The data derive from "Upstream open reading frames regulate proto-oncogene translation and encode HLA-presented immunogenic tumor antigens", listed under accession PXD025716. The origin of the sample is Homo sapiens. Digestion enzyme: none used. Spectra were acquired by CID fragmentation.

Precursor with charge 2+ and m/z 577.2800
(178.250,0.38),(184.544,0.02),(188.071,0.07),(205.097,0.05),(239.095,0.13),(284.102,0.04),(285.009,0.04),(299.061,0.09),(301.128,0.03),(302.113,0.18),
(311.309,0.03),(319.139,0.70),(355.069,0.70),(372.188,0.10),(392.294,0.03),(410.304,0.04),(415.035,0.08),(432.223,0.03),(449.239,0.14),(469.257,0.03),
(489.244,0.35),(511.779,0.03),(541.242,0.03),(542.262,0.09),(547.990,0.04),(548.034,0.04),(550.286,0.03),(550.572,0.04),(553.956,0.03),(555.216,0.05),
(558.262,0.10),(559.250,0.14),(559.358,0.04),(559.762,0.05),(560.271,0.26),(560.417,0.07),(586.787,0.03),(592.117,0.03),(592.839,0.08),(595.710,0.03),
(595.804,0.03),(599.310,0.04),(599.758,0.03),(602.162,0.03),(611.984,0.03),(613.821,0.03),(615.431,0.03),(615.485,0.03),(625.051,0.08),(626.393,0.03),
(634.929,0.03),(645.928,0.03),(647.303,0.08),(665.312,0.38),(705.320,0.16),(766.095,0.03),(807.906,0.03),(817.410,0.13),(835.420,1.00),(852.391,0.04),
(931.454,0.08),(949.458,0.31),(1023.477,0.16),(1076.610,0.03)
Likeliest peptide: TSLFESGINW, probability 0.99
Modifications: none
Cleavages seen: 6 of 9
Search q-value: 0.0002
Protein match: Bcl-2 homologous antagonist/killer (BAK1, Q16611)
Precursor neutral mass: 1152.545 Da
Peak identities: 205.097 (y1) | 319.139 (y2) | 432.223 (y3) | 489.244 (y4) | 705.320 (y6) | 852.391 (y7) | 449.239 (b4) | 665.312 (b6) | 835.420 (b8) | 949.458 (b9) | 301.128 (y2-H2O) | 302.113 (y2-NH3) | 558.262 (y5-H2O) | 559.250 (y5-NH3) | 560.271 (b5-H2O) | 647.303 (b6-H2O) | 817.410 (b8-H2O) | 931.454 (b9-H2O) | 372.188 (internal-SGIN)